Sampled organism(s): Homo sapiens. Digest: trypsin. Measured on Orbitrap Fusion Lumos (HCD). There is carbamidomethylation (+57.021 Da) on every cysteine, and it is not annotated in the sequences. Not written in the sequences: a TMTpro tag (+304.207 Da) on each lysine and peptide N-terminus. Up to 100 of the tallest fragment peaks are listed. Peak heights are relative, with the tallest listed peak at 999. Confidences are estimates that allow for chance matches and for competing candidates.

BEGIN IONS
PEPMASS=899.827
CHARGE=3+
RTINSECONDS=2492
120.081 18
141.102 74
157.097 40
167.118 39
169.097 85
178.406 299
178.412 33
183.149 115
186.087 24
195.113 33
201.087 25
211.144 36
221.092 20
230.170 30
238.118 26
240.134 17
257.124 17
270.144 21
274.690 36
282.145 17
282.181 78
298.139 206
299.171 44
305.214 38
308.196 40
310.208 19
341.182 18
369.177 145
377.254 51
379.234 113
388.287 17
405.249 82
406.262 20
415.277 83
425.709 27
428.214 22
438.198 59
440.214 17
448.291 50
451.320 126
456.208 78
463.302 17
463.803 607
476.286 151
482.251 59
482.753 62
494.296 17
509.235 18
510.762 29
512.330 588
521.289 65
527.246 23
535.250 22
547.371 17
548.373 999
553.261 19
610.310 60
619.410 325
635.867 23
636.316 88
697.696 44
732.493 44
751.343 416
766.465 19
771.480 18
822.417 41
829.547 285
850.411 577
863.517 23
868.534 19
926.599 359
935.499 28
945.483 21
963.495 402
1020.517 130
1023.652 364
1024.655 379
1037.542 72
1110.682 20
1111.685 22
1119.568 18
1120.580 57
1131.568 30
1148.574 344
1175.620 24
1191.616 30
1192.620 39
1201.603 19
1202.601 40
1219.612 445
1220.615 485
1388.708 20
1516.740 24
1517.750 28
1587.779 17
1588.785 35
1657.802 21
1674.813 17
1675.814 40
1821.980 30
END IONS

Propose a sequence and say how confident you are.
  TDDDVIGQAPAEASPPPIAPK	almost certain

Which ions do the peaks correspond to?
141.10 (int(AP-CO)) | 167.12 (int(PP-CO)) | 169.10 (int(AP)) | 183.15 (int(PI-CO)) | 186.09 (int(GQ)) | 195.11 (int(PP)) | 201.09 (int(AE)) | 211.14 (int(PI)) | 240.13 (int(APA)) | 257.12 (int(GQA)) | 274.69 (y2^2) | 282.15 (int(SPP)) | 282.18 (int(PIA)) | 298.14 (int(PAE)) | 299.17 (int(IGQ)) | 305.21 (cleaved tag) | 308.20 (int(PPI)) | 310.21 (y3^2) | 369.18 (int(APAE)) | 379.23 (int(PPIA)) | 405.25 (int(PPPI)) | 406.26 (b1) | 415.28 (y5^2) | 451.32 (y1) | 456.21 (int(PAEAS)) | 463.80 (y6^2) | 476.29 (int(PPPIA)) | 512.33 (y7^2) | 521.29 (b2) | 548.37 (y2) | 553.26 (int(PAEASP)) | 619.41 (y3) | 636.32 (b3) | 732.49 (y4) | 751.34 (b4) | 822.42 (a5) | 829.55 (y5) | 850.41 (b5) | 926.60 (y6) | 935.50 (a6) | 945.48 (b6-H2O) | 963.50 (b6) | 1020.52 (b7) | 1023.65 (y7) | 1024.66 (y7+i) | 1110.68 (y8) | 1111.69 (y8+i) | 1120.58 (a8) | 1148.57 (b8) | 1191.62 (a9) | 1192.62 (a9+i) | 1201.60 (b9-H2O) | 1219.61 (b9) | 1220.62 (b9+i) | 1516.74 (b12) | 1517.75 (b12+i) | 1587.78 (b13) | 1674.81 (b14)

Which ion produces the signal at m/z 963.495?
Peak m/z 963.495 -> b6: the first 6 residues (TDDDVI), charge 1+.

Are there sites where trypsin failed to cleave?
No site was missed.

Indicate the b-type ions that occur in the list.
b1, b2, b3, b4, b5, b6, b7, b8, b9, b12, b13 and b14.

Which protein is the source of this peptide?
Cordon-bleu protein-like 1 (COBLL1, Q53SF7), residues 934 to 954.